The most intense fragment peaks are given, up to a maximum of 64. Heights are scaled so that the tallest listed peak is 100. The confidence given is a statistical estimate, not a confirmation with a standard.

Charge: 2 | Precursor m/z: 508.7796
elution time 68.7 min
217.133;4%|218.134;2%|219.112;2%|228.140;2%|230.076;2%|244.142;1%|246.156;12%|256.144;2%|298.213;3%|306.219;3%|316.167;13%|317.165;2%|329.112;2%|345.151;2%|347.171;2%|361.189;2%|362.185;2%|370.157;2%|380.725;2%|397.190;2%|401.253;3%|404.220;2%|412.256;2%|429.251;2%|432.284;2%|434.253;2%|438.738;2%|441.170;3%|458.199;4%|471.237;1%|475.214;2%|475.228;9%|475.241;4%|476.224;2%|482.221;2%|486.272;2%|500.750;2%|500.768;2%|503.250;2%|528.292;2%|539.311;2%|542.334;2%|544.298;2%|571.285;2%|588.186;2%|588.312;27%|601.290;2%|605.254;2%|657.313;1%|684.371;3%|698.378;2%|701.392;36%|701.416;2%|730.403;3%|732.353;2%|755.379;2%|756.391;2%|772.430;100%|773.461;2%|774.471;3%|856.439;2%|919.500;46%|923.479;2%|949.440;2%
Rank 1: PFAILNDAR
Probability: 0.50
Lower-ranked matches: PFALLNDAR [0.50]
Peak annotations (top candidate):
mz,ion
246.156,y2+
475.228,y4+
588.312,y5+
701.392,y6+
772.430,y7+
919.500,y8+
316.167,b3+
429.251,b4+
542.334,b5+
458.199,y4-NH3+
571.285,y5-NH3+
684.371,y6-NH3+
217.133,a2+
401.253,a4+
219.112,internal-FA
230.076,internal-ND
298.213,internal-AIL
412.256,internal-AILN

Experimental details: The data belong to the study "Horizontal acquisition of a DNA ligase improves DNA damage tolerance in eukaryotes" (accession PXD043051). This one is from Adineta vaga. Experimental condition: material: whole animal soluble protein extract. Enzymatic digestion was performed using trypsin. Spectra were acquired on timsTOF Pro.